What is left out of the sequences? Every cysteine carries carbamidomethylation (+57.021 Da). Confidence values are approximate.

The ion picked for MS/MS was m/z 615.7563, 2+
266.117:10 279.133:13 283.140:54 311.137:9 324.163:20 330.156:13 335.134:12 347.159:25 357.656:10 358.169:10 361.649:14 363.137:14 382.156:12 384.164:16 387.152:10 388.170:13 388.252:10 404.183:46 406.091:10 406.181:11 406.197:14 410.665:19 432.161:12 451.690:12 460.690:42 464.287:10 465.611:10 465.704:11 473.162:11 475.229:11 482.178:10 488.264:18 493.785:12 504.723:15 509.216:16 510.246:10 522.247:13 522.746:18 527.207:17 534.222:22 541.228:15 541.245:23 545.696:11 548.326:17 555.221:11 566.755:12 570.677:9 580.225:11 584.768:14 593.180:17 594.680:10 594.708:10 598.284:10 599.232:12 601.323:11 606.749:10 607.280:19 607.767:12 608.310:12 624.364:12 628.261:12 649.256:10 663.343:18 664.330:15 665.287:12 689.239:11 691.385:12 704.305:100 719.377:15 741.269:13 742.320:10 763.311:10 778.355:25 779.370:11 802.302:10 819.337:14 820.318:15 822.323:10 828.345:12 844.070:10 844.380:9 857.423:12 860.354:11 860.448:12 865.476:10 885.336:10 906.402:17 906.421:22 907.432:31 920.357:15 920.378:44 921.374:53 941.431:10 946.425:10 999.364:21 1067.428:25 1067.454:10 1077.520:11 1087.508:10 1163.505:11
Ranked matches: {"YFTDYHGN[Deamidated]GR": 0.75, "another sequence or form": 0.25}
Neutral mass: 1229.498 Da
Labelled peaks: a2+ at 283.14, b2+ at 311.14, y3+ at 347.16, y4-NH3+ at 387.15, y4+ at 404.18, y8-H2O++ at 451.69, y8++ at 460.69, b4+ at 527.21, y9++ at 534.22, y5+ at 541.25, p-H2O++ at 606.75, y6+ at 704.31, y7-NH3+ at 802.30, y7+ at 819.34, y8+ at 920.38, b8+ at 999.36, y9+ at 1067.45

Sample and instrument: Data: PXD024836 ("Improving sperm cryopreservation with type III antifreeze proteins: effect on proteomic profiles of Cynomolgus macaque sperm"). The digest was prepared with trypsin. The experiment used timsTOF Pro as its mass spectrometer.